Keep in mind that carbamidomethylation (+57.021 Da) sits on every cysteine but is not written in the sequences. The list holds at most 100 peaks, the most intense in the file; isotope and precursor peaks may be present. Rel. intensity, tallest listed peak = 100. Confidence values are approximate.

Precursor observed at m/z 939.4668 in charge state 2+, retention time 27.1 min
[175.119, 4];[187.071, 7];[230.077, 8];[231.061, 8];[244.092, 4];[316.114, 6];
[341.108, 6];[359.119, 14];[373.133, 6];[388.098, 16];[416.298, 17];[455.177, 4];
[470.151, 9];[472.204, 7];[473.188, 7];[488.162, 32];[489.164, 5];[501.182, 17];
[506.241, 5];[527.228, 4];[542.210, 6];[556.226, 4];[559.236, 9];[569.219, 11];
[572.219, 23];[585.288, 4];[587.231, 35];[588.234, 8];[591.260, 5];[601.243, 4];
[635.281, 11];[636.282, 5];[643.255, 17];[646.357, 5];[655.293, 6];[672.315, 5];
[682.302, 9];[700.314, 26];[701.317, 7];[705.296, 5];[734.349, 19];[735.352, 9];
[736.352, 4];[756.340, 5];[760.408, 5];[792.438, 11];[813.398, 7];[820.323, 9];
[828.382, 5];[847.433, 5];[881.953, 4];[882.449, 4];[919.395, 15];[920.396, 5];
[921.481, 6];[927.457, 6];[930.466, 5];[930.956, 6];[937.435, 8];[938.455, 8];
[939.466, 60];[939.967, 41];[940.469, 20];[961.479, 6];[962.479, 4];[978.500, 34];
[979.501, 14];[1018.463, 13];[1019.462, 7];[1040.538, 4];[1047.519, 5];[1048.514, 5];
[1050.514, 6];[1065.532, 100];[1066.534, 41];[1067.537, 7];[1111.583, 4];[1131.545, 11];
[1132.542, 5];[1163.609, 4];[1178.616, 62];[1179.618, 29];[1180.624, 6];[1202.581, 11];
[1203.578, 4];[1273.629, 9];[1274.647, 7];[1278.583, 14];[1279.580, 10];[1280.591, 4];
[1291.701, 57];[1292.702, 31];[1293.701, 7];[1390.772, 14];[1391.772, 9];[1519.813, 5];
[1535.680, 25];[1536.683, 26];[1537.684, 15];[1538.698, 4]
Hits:
1. DGGEEVLISGEFNDLRK	99%
PTMs: none
Error: +1.3 ppm
Intensity explained: 65%
Backbone bonds with an ion: 11 of 16
Peak identities:
m/z 416.298: y3
m/z 792.438: y6
m/z 921.481: y7
m/z 978.500: y8
m/z 1065.532: y9
m/z 1178.616: y10
m/z 1291.701: y11
m/z 646.357: y11++
m/z 1390.772: y12
m/z 1519.813: y13
m/z 760.408: y13++
m/z 881.953: y16++
m/z 230.077: b3
m/z 359.119: b4
m/z 488.162: b5
m/z 587.231: b6
m/z 700.314: b7
m/z 813.398: b8
m/z 961.479: y8-NH3
m/z 1047.519: y9-H2O
m/z 1048.514: y9-NH3
m/z 341.108: b4-H2O
m/z 470.151: b5-H2O
m/z 569.219: b6-H2O
m/z 682.302: b7-H2O
m/z 559.236: a6
m/z 672.315: a7
m/z 930.466: p-H2O++
m/z 930.956: p-NH3++
m/z 939.466: p++
m/z 187.071: GE internal
m/z 244.092: GGE internal
m/z 316.114: GEE internal
m/z 373.133: GGEE internal
m/z 489.164: b5 13C
m/z 588.234: b6 13C
m/z 701.317: b7 13C
m/z 882.449: y16++ 13C
m/z 939.967: p++ 13C
m/z 940.469: p++ 13C2
m/z 962.479: y8-NH3 13C
m/z 979.501: y8 13C
m/z 1066.534: y9 13C
m/z 1067.537: y9 13C2
m/z 1179.618: y10 13C
m/z 1180.624: y10 13C2
m/z 1292.702: y11 13C
m/z 1293.701: y11 13C2
m/z 1391.772: y12 13C

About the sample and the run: The biological material was derived from Homo sapiens. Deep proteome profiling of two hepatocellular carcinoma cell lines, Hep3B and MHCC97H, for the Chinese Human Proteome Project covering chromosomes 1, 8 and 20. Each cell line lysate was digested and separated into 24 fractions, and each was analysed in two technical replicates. Conditions of this sample: run type: fraction series; strain: Hep3B; material: cells; health: hepatocellular carcinoma; method: Q Exactive, data-dependent LC-MS/MS; fraction: fraction 22. Acquired with HCD fragmentation.